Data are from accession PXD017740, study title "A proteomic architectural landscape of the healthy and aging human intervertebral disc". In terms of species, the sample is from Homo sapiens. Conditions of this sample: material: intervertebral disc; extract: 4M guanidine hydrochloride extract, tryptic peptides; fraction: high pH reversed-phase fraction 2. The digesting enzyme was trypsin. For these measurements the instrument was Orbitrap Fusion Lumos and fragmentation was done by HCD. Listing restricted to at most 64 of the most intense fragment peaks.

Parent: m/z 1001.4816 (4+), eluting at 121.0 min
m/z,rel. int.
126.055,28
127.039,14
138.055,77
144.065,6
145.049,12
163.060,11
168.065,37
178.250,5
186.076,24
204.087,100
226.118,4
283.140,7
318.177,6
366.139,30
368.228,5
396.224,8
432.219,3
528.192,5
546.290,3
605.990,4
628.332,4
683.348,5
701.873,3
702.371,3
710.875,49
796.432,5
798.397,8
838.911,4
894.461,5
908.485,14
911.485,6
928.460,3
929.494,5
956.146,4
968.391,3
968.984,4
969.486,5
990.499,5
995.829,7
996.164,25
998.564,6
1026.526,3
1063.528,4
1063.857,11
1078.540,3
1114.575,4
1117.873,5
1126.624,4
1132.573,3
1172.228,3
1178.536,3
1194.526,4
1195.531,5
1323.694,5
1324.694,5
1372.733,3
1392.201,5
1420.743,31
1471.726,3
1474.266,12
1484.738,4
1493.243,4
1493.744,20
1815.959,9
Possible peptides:
#1 IADTN[Glycan:HexNAc3Hex4]ITSIPQGLPPSLTELHLDGNK picked at isotope +1 (90%)
Monoisotopic mass: 4000.8886 Da
Share of listed intensity explained: 67%
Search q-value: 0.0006
Source protein: Decorin (DCN, P07585)
Protein positions: 207-232
Organism: Homo sapiens
Observed mass: 4001.897 Da (M+1 peak)
Order not fixed by the main ion series: I1-I6, T7-I9, P10-L13, P15-E19, L22-D23, G24-K26
Fragment ions: HexNAc = 204.087, HexNAc fragment = 138.055, y13²⁺ = 710.875, HexNAc-2H2O = 168.065, y13 = 1420.743, HexHexNAc = 366.139, HexNAc-H2O = 186.076, y17²⁺ = 908.485, Y1²⁺ = 1474.266, y17 = 1815.959, b8-H2O = 798.397, internal-IPQG = 396.224, internal-PQG = 283.140, b9-H2O = 911.485, HexNAc fragment = 144.065, y3 = 318.177, y12 iso1 = 1324.694, y12 = 1323.694, y6 = 683.348, y7 = 796.432, Hex2HexNAc = 528.192, b9 = 929.494, y17³⁺ = 605.990, internal-PQ = 226.118, b6 = 628.332, Y0²⁺ = 1372.733, y5 = 546.290, y13-H2O²⁺ iso1 = 702.371, y13-H2O²⁺ = 701.873